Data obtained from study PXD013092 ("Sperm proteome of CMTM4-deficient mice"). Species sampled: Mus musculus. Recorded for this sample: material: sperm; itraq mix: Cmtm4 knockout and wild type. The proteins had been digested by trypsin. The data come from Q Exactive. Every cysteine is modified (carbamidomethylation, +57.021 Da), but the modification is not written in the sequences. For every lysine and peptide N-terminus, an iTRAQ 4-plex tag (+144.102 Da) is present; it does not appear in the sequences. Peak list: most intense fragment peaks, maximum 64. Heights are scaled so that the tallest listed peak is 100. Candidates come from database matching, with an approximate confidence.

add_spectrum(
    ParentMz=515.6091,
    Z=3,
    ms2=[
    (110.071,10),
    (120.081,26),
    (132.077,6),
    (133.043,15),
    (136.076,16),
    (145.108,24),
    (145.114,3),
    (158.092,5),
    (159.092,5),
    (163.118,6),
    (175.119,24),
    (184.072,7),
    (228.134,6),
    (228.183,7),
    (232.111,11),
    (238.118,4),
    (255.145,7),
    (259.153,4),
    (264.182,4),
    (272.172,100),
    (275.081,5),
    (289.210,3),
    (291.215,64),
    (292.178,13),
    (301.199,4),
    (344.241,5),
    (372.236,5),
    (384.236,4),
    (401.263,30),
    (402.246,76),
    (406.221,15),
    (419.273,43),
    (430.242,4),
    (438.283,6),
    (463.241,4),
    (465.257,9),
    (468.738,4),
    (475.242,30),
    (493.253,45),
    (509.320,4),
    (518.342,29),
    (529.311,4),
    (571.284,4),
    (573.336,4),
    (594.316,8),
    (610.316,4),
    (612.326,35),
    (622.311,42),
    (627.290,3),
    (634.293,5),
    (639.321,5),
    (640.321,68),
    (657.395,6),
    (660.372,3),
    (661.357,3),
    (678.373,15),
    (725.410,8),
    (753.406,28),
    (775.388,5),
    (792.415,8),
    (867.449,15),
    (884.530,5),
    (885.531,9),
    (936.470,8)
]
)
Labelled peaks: 120.081 [immonium F] | 133.043 [immonium C(cam)] | 145.108 [tag ion] | 228.134 [LN internal] | 264.182 [a_1] | 275.081 [NC internal] | 291.215 [y_1] | 292.178 [b_1] | 401.263 [y_2-H2O] | 402.246 [y_2-NH3] | 406.221 [b_3] | 419.273 [y_2] | 465.257 [a_4] | 475.242 [b_4-H2O] | 493.253 [b_4] | 518.342 [y_3] | 612.326 [a_5] | 622.311 [b_5-H2O] | 640.321 [b_5] | 678.373 [y_4] | 725.410 [a_6] | 753.406 [b_6] | 775.388 [y_5-NH3] | 792.415 [y_5] | 867.449 [b_7]
Match: FGGSFLNCVQK, 0.99
Modifications: only the fixed ones | Molecular formula: C64[13C]6H109N17[15N]2O18S | Theoretical neutral mass: 1543.8061 Da | Error: -0.4 ppm | Intensity explained: 67% | Backbone bonds with an ion: 9 of 10 | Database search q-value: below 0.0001 | Taxon: Mus musculus | Measured neutral mass: 1543.805 Da | Stretches of unproven order: none